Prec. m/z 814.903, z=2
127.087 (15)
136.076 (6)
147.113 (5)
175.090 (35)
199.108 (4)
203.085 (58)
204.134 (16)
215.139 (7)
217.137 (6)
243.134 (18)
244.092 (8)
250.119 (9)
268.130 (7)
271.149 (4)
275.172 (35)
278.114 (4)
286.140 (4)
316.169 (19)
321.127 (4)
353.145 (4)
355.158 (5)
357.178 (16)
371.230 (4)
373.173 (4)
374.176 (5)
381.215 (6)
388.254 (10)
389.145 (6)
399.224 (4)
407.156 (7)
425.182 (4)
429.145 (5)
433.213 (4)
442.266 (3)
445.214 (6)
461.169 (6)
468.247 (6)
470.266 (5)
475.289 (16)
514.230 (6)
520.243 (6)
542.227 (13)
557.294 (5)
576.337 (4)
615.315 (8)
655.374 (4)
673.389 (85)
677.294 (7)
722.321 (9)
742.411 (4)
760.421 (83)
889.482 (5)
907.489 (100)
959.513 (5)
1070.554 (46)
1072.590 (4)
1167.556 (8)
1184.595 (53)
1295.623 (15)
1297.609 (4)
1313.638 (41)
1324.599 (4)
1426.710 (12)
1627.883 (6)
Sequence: AMIENYFSPTSIAGK
Chance of being right: 99%
Next best: none
Modifications: none | Chemical formula: C73H113N17O23S | Calculated mass: 1627.7916 Da | Matched intensity: 85% | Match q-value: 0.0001
Fragment annotation: y1 +K (147.113); y2 +G (204.134); y3 +A (275.172); y4 +I (388.254); y5 +S (475.289); y6 +T (576.337); y7 +P (673.389); y8 +S (760.421); y9 +F (907.489); y10 +Y (1070.554); y11 +N (1184.595); y12 +E (1313.638); b2 +AM (203.085); b3 +I (316.169); b4 +E (445.214); b6 +NY (722.321); y4-NH3 (371.230); y7-H2O (655.374); y8-H2O (742.411); y9-H2O (889.482); y12-H2O (1295.623); b5-NH3 (542.227); a2 (175.090); PT internal (199.108); IE-CO internal (215.139); IE internal (243.134); EN internal (244.092); NY-CO internal (250.119); SPT-H2O internal (268.130); NY internal (278.114); SPT internal (286.140); IEN internal (357.178); SPTS internal (373.173); MIE internal (374.176); ENY-H2O internal (389.145); PTSI internal (399.224); ENY internal (407.156); NYF internal (425.182); IENY internal (520.243); imm. Y (136.076)

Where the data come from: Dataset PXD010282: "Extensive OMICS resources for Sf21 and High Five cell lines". Species in the dataset: Spodoptera frugiperda and Trichoplusia ni. Recorded for this sample: strain: High Five; material: cells; extract: tryptic peptides, high pH reversed-phase prefractionated; method: MaxQuant Andromeda peak list, HCD FTMS. The proteins were cleaved with trypsin. Charge deconvolution was applied to those fragments whose charge was readable.